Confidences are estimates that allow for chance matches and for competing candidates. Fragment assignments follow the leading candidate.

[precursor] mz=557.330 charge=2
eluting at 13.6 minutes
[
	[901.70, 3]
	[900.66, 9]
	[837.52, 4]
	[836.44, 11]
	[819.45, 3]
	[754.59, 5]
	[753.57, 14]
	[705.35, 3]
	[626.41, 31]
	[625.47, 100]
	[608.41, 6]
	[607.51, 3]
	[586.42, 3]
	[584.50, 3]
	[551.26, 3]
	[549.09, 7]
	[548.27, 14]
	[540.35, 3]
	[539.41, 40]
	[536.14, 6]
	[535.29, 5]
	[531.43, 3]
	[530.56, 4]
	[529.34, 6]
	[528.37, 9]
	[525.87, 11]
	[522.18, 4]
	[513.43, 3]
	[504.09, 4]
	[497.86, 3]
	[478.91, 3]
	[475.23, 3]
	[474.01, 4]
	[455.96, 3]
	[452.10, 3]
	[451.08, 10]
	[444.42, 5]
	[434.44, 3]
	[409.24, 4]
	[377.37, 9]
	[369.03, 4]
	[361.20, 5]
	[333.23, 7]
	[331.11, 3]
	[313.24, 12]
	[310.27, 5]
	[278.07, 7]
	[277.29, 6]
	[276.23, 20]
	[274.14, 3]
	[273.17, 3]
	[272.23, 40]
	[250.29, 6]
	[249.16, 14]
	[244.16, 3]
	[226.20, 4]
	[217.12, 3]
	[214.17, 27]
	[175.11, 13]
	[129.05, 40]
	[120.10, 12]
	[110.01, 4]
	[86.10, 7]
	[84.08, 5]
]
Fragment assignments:
ion	m/z
y1 +R	175.11
y4 +PQK	528.37
y5 +P	625.47
y5^2+	313.24
y6 +K	753.57
y6^2+	377.37
y7 +F	900.66
y7^2+	451.08
b3 +GGV	214.17
b4 +F	361.20
b6 +KP	586.42
y5-NH3	608.41
a4	333.23
parent-H2O^2+	548.27
imm(F)	120.10
y5 M+1	626.41
y6 M+1	754.59
y7 M+1	901.70
Assignment: GGVFKPPQKR
How sure: 98%
Other candidates: none in contention
Mods: none | Elemental formula: C51H84N16O12 | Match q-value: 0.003 | From protein: Immune mapped protein 2 N-terminal domain-containing protein (TGME49_255420, A0A125YPB5) | Residues the ladder does not order: G1-V3, P7-K9

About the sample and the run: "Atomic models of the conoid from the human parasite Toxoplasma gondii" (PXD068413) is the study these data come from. The sample was prepared from Toxoplasma gondii. Cryo-EM structures of the Toxoplasma gondii conoid complexes were determined and conoid proteins identified. Proteomics of isolated conoid preparations (gel-separated, pooled sections) supported protein identification; a single run is deposited. The protein sample was treated with trypsin for digestion. The spectra were recorded on Orbitrap Eclipse. The fragment scans are low resolution (about ±0.5 m/z).